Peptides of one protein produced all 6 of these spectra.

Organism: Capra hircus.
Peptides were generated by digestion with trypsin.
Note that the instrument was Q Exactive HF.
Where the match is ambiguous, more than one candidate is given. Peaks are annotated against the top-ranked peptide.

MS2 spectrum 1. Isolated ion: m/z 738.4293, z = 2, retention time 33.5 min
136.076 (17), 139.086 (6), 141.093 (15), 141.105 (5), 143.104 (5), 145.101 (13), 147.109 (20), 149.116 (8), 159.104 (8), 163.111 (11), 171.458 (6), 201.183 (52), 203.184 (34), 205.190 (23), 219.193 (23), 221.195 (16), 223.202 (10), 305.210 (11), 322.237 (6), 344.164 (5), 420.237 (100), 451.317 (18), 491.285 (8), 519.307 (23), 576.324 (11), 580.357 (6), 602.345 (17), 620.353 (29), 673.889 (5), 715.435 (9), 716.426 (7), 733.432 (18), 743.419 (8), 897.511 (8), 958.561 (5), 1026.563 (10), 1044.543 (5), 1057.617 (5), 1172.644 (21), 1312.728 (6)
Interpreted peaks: 451.317 y1 +K(itraq8); 580.357 y2 +E; 743.419 y3 +Y; 420.237 b1 +(itraq8)-D; 519.307 b2 +V; 620.353 b3 +T; 733.432 b4 +L; 602.345 b3-18; 715.435 b4-18; 136.076 immonium Y; 305.210 whole tag
Call: (itraq8)-DVTLYEK(itraq8)
Confidence: confident, 99%

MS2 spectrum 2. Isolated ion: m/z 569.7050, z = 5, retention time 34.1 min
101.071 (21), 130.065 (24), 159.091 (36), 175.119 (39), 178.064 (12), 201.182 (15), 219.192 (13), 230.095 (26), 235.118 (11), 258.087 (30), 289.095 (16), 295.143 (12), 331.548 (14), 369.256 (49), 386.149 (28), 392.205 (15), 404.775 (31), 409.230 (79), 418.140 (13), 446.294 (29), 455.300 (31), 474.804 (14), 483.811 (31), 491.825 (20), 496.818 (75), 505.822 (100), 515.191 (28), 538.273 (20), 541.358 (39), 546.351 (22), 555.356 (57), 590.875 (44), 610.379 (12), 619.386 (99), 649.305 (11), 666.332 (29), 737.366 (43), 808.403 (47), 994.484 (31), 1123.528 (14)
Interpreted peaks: 175.119 y1 +R; 409.230 y3 +PH; 538.273 y4 +E; 666.332 y5 +Q; 737.366 y6 +A; 808.403 y7 +A; 994.484 y8 +W; 1123.528 y9 +E; 369.256 b1^2+ +(itraq8)-K(itraq8); 404.775 b2^2+ +A; 455.300 b3^2+ +T; 505.822 b4^2+ +T; 555.356 b5^2+ +V; 590.875 b6^2+ +A; 619.386 b7^2+ +G; 392.205 y3-17; 649.305 y5-17; 446.294 b3-18^2+; 496.818 b4-18^2+; 546.351 b5-18^2+; 610.379 b7-18^2+; 235.118 internal PH; 289.095 internal C(cam)Q; 386.149 internal PC(cam)Q; 418.140 internal C(cam)QE; 515.191 internal PC(cam)QE; 101.071 immonium Q; 159.091 immonium W
Call: (itraq8)-K(itraq8)ATTVAGVPC(cam)QEWAAQEPHR
Confidence: confident, 99%

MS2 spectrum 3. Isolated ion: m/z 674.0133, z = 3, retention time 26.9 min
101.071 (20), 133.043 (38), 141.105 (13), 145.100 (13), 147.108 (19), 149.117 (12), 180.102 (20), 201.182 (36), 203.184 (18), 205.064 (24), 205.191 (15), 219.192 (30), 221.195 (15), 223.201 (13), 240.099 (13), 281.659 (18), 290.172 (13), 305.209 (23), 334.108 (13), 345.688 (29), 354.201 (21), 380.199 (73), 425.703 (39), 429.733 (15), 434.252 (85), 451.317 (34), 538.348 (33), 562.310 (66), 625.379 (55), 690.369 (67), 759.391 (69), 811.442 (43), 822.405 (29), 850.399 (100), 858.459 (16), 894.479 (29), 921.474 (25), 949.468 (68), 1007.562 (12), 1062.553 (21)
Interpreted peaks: 451.317 y1 +K(itraq8); 538.348 y2 +S; 625.379 y3 +S; 811.442 y5 +GE; 434.252 b1 +(itraq8)-E; 562.310 b2 +Q; 690.369 b3 +Q; 850.399 b4 +C(cam); 949.468 b5 +V; 1062.553 b6 +I; 894.479 y6-64; 1007.562 y7-64; 822.405 a4; 921.474 a5; 205.064 internal M(ox)G; 334.108 internal M(ox)GE; 101.071 immonium Q; 133.043 immonium C(cam); 305.209 whole tag
Call: (itraq8)-EQQC(cam)VIM(ox)GESSK(itraq8)
Confidence: confident, 99%

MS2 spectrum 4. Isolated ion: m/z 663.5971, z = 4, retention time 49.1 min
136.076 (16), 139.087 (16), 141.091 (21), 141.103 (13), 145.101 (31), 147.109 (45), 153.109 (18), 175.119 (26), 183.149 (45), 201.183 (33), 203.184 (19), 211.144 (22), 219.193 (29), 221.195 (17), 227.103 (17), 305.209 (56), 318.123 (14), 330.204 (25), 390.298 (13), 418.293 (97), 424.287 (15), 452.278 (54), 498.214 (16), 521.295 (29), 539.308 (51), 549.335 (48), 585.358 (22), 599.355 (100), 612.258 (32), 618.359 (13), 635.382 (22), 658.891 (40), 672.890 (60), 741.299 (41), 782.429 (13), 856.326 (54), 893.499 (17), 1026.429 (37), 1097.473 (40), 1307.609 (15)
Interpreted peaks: 175.119 y1 +R; 498.214 y3 +YC(cam); 612.258 y4 +N; 741.299 y5 +E; 856.326 y6 +D; 1026.429 y8 +GL; 1097.473 y9 +A; 1307.609 y11 +PL; 452.278 b1 +(itraq8)-F; 539.308 b2 +S; 599.355 b5^2+ +PEK(itraq8); 672.890 b6^2+ +F; 318.123 y2-17; 521.295 b2-18; 618.359 b3-18; 424.287 a1; 183.149 internal PL-28; 211.144 internal PL; 227.103 internal PE; 136.076 immonium Y
Call: (itraq8)-FSPEK(itraq8)FPLAGLDENYC(cam)R
Confidence: confident, 99%

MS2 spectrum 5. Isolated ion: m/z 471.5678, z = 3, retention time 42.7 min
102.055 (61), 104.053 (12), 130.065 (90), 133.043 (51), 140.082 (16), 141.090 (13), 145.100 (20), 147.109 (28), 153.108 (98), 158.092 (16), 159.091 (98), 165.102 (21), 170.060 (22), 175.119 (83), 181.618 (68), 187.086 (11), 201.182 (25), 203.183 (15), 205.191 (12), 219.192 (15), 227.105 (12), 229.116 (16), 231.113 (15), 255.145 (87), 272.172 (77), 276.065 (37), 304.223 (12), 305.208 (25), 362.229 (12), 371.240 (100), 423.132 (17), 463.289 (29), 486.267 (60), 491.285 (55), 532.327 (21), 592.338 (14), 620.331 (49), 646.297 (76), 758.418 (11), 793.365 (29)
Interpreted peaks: 175.119 y1 +R; 272.172 y2 +P; 371.240 y3 +V; 486.267 y4 +D; 646.297 y5 +C(cam); 793.365 y6 +F; 620.331 b2 +(itraq8)-WE; 158.092 y1-17; 255.145 y2-17; 592.338 a2; 276.065 internal C(cam)D; 423.132 internal FC(cam)D; 102.055 immonium E; 133.043 immonium C(cam); 159.091 immonium W
Call: (itraq8)-WEFC(cam)DVPR
Confidence: confident, 99%

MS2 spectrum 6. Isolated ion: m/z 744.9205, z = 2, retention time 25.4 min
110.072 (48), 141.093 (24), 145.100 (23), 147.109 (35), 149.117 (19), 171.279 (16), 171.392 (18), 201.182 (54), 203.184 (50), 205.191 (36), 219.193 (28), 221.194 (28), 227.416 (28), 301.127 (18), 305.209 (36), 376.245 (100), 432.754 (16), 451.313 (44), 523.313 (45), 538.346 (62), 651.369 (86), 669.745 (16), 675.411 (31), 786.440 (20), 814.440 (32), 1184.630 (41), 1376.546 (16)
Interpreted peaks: 451.313 y1 +K(itraq8); 538.346 y2 +S; 675.411 y3 +H; 376.245 b1 +(itraq8)-A; 523.313 b2 +F; 651.369 b3 +Q; 814.440 b4 +Y; 786.440 a4; 301.127 internal YH; 110.072 immonium H; 305.209 whole tag
Call: (itraq8)-AFQYHSK(itraq8)
Confidence: confident, 99%

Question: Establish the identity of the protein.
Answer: Plasminogen (PLG, A0A452E7A0).

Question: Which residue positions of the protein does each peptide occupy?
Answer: AFQYHSK (70-76), EQQCVIMGESSK (77-88), DVTLYEK (97-103), FSPEKFPLAGLDENYCR (144-160), WEFCDVPR (261-268), KATTVAGVPCQEWAAQEPHR (500-519).

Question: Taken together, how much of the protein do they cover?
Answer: Residue count: 71 covered of 816 total (9%).